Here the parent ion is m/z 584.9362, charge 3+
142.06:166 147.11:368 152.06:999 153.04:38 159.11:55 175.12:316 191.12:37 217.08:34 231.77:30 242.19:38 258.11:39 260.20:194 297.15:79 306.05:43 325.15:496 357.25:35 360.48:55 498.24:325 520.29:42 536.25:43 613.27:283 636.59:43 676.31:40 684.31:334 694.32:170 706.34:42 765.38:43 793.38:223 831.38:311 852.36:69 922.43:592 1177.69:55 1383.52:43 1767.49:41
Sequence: TYRN(deam)ASVEFADAHDR
Confidence in the match: high
Mass error: +0.3 ppm
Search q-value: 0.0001
Order taken from the database: T1-N4, A5-S6, A12-D14
Marked peaks: 175.12 [y1], 258.11 [internal ADA], 498.24 [y4], 536.25 [b4], 613.27 [y5], 676.31 [b6-H2O], 684.31 [y6], 694.32 [b6], 765.38 [a7], 793.38 [b7], 831.38 [y7], 922.43 [b8]

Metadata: The sample analysed here came from Caenorhabditis elegans. Sample details: material: whole worm lysate, RNA bait pulldown; time: gravid adult; medium: NGM plates with E. coli HB101. Digested with trypsin. The instrument was Q Exactive. Charge deconvolution was applied to those fragments whose charge was readable.